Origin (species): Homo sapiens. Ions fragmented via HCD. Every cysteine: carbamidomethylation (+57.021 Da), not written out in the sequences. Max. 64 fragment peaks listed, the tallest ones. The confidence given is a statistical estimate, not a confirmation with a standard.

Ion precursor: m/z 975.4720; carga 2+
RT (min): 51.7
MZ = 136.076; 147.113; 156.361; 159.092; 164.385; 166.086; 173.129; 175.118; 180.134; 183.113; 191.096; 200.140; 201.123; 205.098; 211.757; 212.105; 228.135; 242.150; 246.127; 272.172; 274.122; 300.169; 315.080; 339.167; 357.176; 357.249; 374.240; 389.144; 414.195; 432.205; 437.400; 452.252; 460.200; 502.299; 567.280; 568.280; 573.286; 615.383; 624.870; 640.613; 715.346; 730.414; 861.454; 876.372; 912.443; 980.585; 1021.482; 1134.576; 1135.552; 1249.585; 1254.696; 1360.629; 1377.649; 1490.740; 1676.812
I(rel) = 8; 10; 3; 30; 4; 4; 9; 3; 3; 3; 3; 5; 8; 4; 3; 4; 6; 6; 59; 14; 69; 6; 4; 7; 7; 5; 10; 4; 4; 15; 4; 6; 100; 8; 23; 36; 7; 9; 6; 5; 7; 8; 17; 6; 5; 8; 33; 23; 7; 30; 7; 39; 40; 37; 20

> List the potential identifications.
- CLWIQDLCMDLQNLK | 99%

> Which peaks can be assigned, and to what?
460.200: b3+
274.122: b2+
246.127: a2+
1377.649: y11+
1360.629: y11-NH3+
1490.740: y12+
1021.482: y8+
1249.585: y10+
159.092: imm W
1134.576: y9+
1676.812: y13+
861.454: y7+
432.205: a3+
147.113: y1+
374.240: y3+
615.383: y5+
730.414: y6+
502.299: y4+
573.286: b4+
357.176: internal-IQD
300.169: internal-LW
242.150: internal-IQ
228.135: internal-NL
912.443: b7-NH3+
200.140: internal-NL-CO

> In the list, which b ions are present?
b2, b3 and b4.

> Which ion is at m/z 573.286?
Identity of m/z 573.286: b4+ - the first 4 residues (CLWI), charge 1+.